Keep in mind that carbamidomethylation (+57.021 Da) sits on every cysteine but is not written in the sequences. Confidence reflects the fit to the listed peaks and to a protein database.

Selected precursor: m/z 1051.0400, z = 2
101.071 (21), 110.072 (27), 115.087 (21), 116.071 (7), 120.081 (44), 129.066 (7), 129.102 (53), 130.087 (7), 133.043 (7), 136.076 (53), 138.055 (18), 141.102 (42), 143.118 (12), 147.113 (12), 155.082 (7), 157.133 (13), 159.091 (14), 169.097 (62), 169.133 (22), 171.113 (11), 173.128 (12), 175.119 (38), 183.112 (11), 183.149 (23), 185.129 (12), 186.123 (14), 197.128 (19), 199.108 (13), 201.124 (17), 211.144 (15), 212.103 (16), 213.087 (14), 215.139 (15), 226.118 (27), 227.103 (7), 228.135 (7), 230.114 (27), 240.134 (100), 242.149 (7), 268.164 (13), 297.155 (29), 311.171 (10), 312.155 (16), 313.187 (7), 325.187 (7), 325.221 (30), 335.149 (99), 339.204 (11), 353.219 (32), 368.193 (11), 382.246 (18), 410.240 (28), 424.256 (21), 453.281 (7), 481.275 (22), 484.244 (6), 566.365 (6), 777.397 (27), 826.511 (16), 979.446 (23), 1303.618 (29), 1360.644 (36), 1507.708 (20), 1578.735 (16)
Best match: GIPAALAFGPQVSDTLLDCR 99%
Modifications: only the fixed ones
Formula: C92H149N25O29S
Theoretical neutral mass: 2100.0674 Da
Precursor mass error: -0.9 ppm
Matched intensity: 44%
Taxon: Homo sapiens
Neutral mass: 2100.065 Da
Assigned peaks: immonium Q (101.071), immonium F (120.081), immonium C(cam) (133.043), a2+ (143.118), b2+ (171.113), y1+ (175.119), internal PAA (240.134), b3+ (268.164), internal PQV (325.187), y2+ (335.149), b4+ (339.204), internal IPAA (353.219), a5+ (382.246), b5+ (410.240), internal PAALA (424.256), y6+ (777.397), y8+ (979.446), y11+ (1303.618), y12+ (1360.644), y13+ (1507.708), y14+ (1578.735)

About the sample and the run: Organism(s): Homo sapiens. Sample details: strain: HUVEC (primary human umbilical vein endothelial cells); material: endothelial cells; treatment: interleukin 1-beta; extract: cytoplasmic fraction; method: Q Exactive, data-dependent acquisition, label-free. The data were collected using HCD fragmentation.